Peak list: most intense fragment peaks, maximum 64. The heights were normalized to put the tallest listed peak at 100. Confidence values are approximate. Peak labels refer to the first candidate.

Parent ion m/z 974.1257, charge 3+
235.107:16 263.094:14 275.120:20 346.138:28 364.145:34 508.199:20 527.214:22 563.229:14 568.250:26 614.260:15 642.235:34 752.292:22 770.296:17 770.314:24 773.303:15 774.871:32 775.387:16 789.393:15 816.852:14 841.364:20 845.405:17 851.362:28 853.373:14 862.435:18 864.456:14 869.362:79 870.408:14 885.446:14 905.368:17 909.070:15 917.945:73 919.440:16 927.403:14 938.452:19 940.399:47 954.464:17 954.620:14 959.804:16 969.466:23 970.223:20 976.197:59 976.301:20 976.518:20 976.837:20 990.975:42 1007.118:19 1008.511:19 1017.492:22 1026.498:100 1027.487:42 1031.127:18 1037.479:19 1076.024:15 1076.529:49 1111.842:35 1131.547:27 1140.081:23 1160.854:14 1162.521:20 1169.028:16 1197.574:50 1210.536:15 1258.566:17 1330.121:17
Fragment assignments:
774.871: y13++
990.975: y17++
1026.498: y18++
1076.024: y19++
1140.081: y20++
1197.574: y21++
364.145: b3
527.214: b4
642.235: b5
770.296: b6
869.362: b7
940.399: b8
1169.028: b20++
1017.492: y18-H2O++
1131.547: y20-NH3++
346.138: b3-H2O
752.292: b6-H2O
851.362: b7-H2O
235.107: a2
841.364: a7
508.199: int(TYDQ)
First choice: DFTYDQVAFN[Deamidated]GLPQFVQDLHDHGQK - 75%
Observed mass: 2919.355 Da

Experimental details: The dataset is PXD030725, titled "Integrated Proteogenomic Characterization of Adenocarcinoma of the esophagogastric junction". Origin (species): Homo sapiens. Sample details: material: esophagogastric junction tissue. Digested with trypsin. The peptides were measured on autoflex.